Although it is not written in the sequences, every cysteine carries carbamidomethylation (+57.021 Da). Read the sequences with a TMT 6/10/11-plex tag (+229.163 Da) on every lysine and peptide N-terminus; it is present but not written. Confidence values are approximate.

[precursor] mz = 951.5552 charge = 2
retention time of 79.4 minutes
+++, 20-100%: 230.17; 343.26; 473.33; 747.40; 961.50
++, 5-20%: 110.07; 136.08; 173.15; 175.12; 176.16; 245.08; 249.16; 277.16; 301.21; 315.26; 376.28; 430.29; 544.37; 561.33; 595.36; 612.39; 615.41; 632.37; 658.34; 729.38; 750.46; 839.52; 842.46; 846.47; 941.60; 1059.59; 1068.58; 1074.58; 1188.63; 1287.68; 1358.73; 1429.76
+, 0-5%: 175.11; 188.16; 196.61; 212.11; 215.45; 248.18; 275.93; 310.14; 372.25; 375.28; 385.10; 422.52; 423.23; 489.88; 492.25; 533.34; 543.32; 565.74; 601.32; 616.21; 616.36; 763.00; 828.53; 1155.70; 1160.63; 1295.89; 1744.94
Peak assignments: 230.17 (tag ion), 315.26 (a1), 343.26 (b1), 376.28 (y1), 430.29 (b2), 473.33 (y2), 533.34 (a3), 543.32 (b3-H2O), 544.37 (y3), 561.33 (b3), 615.41 (y4), 632.37 (b4), 747.40 (b5), 828.53 (y6), 846.47 (b6), 941.60 (y7), 961.50 (b7), 1074.58 (b8), 1155.70 (y9), 1160.63 (a9), 1188.63 (b9), 1287.68 (b10), 1358.73 (b11), 1429.76 (b12)
Putative peptide: ISMADVDLNVAAPK
Conf.: 0.99
Also possible: -
Formula: C78[13C]8H146N18[15N]2O25S
Mass error: +13.7 ppm
Explained intensity: 65%
Measured neutral mass: 1901.096 Da
Residues whose order the peaks leave open: none

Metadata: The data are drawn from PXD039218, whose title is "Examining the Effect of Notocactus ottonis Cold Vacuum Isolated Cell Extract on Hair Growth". Conditions of this sample: organism: Mus musculus; material: skin; treatment: vehicle (propylene glycol, ethanol, water); time: 1 week; fraction: 4. Protease: trypsin. Fragmentation: HCD; instrument: Q Exactive.